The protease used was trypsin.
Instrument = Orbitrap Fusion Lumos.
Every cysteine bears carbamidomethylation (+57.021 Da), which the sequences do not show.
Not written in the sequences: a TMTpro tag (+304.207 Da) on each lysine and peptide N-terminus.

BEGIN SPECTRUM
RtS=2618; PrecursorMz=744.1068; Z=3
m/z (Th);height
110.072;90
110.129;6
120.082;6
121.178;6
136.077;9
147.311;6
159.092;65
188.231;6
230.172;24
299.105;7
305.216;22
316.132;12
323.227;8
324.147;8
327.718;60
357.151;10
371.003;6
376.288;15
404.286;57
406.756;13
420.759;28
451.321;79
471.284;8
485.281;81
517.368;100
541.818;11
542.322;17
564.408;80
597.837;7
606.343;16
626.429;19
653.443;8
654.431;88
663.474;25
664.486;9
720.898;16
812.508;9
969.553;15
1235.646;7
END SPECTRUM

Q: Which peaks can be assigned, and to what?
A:
- y1, 451.321
- y2, 564.408
- y3, 663.474
- b1, 404.286
- b2, 517.368
- b3, 654.431
- b3^2, 327.718
- b4^2, 420.759
- b5, 969.553
- b5^2, 485.281
- b6^2, 541.818
- b7^2, 606.343
- a1, 376.288
- a3, 626.429
- int(WE), 316.132
- int(HW), 324.147
- int(NNQ), 357.151
- Imm-H, 110.072
- Imm-W, 159.092
- tag ion, 305.216

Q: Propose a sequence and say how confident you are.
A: {"VIHWELENNQVLK": "highly likely, 90%"}

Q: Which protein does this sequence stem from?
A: Elongator complex protein 2 (Elp2, Q91WG4), residues 87 to 99; number of other genes with the same peptide: 1.

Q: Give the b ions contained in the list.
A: b1, b2, b3, b4, b5, b6 and b7.